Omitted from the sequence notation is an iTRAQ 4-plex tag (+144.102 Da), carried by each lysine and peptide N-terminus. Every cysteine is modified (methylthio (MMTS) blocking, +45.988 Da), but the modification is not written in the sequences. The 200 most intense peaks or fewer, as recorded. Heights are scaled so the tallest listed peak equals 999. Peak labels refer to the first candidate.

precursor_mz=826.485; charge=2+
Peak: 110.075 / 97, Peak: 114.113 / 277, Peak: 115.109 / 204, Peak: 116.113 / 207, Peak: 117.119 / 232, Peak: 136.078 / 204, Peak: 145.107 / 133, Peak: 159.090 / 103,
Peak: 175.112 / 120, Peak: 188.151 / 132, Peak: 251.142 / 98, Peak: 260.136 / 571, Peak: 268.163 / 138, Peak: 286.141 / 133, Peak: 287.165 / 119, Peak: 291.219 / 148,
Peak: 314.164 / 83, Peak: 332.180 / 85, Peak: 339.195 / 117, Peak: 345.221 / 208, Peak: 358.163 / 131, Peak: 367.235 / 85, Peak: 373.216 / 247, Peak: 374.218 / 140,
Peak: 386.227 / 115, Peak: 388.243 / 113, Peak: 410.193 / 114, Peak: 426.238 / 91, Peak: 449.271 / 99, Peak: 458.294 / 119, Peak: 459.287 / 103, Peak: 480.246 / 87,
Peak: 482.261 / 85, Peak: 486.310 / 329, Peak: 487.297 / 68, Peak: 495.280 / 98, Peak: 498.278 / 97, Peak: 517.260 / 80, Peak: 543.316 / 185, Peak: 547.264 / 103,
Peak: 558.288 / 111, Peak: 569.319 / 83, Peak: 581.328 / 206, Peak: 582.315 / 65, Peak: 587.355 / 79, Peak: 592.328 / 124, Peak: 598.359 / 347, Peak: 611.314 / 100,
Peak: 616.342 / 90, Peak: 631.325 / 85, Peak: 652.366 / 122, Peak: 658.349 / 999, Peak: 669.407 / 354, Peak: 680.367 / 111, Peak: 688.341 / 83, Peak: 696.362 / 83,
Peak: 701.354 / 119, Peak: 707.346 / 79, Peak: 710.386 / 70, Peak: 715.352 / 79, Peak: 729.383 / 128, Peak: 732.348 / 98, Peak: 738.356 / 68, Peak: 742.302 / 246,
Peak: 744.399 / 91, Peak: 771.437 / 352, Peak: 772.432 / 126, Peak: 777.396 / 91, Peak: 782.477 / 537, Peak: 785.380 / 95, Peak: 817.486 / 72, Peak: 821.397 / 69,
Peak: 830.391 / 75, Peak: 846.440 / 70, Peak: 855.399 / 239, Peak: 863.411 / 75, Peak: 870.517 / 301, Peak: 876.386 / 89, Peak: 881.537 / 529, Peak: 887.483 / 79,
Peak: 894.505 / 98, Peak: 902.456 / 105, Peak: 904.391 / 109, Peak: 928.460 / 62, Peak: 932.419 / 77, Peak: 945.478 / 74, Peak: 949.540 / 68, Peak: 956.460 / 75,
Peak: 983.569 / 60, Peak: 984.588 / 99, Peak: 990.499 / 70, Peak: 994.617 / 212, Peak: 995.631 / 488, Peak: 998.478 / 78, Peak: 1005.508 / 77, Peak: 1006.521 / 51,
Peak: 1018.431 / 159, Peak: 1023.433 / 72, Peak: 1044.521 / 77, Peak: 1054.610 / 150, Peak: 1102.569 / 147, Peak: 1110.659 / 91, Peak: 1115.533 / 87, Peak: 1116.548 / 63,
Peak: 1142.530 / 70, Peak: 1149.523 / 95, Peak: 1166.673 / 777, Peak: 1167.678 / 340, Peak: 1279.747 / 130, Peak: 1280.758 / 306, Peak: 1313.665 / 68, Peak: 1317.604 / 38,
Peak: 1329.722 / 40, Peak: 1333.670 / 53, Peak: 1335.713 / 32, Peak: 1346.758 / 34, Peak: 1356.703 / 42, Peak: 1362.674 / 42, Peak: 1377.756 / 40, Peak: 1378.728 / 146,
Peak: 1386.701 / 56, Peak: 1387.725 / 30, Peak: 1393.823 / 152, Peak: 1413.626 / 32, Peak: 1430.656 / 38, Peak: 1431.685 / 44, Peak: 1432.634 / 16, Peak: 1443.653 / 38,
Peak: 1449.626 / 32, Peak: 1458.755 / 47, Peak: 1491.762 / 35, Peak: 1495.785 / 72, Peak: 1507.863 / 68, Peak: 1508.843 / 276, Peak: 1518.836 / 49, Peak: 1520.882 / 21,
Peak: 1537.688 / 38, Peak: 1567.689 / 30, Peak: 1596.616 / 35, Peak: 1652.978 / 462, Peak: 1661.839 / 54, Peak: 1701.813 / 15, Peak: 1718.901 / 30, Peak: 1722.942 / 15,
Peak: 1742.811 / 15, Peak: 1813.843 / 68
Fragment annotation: {"598.359": "y6", "669.407": "y7 +A", "782.477": "y8 +I", "881.537": "y9 +V", "994.617": "y10 +I", "1166.673": "y12 +GD", "1279.747": "y13 +L", "260.136": "b1 +D", "373.216": "b2 +L", "486.310": "b3 +L", "543.316": "b4 +G", "658.349": "b5 +D", "771.437": "b6 +I", "870.517": "b7 +V", "983.569": "b8 +I", "1054.610": "b9 +A", "581.328": "y6-NH3", "652.366": "y7-NH3", "345.221": "a2", "817.486": "precursor-H2O^2+", "268.163": "internal-PAV", "145.107": "whole tag", "114.113": "tag reporter", "115.109": "tag reporter", "116.113": "tag reporter", "117.119": "tag reporter", "374.218": "b2 M+1", "1167.678": "y12 M+1"}
Peptide call: DLLGDIVIAPAVVGR
Reliability: very high, 99%
Alternative assignments: n/a
Mods: only the fixed ones; Monoisotopic mass: 1650.9790 Da; Intensity explained: 43%; Bond coverage: 9 of 14; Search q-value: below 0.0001; From protein: Endoribonuclease YbeY (ybeY, B7J5B4); Position in protein: 83-97

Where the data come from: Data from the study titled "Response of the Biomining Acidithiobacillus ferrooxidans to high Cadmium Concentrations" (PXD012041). Species sampled: Acidithiobacillus ferrooxidans ATCC 53993. The study asks how the biomining acidophile Acidithiobacillus ferrooxidans ATCC 53993 copes with high cadmium concentrations. Cells grown without cadmium, cells adapted to 100 mM CdSO4 and cells given a 60 min shock in 75 mM CdSO4 were compared by iTRAQ 4-plex quantitative proteomics. The three labelled samples were pooled into one mix, which was injected three times as technical replicates. Conditions of this sample: strain: ATCC 53993; material: cells; itraq mix: control (114), adapted to 100 mM CdSO4 (115), 60 min shock in 75 mM CdSO4 (116). The protein sample was treated with trypsin for digestion. Acquisition was done on TripleTOF 5600.